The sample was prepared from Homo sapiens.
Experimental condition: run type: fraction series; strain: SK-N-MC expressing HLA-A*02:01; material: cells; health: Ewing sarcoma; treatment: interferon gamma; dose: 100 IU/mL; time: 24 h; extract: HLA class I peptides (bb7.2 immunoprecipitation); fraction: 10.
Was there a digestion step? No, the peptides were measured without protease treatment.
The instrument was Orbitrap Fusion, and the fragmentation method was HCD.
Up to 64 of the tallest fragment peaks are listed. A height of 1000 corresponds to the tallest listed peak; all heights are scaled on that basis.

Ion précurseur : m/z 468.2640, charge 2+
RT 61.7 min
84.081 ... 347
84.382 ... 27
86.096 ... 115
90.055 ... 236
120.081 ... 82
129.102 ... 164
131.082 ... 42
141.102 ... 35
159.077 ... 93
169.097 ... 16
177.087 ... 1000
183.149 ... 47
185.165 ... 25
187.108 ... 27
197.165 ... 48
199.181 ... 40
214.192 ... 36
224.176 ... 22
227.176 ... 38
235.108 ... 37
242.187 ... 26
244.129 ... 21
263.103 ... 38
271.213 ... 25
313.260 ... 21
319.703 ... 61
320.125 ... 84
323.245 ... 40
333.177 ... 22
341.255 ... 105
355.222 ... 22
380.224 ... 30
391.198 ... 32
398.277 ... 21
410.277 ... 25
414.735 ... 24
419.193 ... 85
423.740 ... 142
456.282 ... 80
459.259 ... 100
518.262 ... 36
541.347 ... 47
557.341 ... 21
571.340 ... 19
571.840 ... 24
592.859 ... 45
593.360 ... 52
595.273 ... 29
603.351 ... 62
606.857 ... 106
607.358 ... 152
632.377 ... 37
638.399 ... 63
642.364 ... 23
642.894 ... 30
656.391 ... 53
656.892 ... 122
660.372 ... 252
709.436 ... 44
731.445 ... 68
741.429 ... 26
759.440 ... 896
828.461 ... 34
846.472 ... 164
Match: KLVDFGVSA - 0.99
Chemical formula: C43H70N10O13
Calculated mass: 934.5124 Da
Mass error: +1.1 ppm
Matched intensity: 76%
Backbone bonds with an ion: 7 of 8
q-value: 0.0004
Residues the ladder does not order: K1-L2
Ion assignments: Imm-K-NH3 (84.081); Imm-L/I (86.096); y1 (90.055); Imm-F (120.081); y2-H2O (159.077); int. VS-H2O (169.097); y2 (177.087); int. VS (187.108); a2 (214.192); b2-H2O (224.176); int. DF-CO (235.108); b2 (242.187); int. GVS (244.129); int. DF (263.103); a3 (313.260); int. DFG (320.125); b3-H2O (323.245); y4 (333.177); b3 (341.255); b7^2 (380.224); int. FGVS (391.198); b8-H2O^2 (414.735); int. VDFG (419.193); b8^2 (423.740); b4 (456.282); prec-H2O^2 (459.259); y6 (595.273); b5 (603.351); a6 (632.377); b6-H2O (642.364); b6 (660.372); a7 (731.445); b7-H2O (741.429); b7 (759.440); b8-H2O (828.461); b8 (846.472)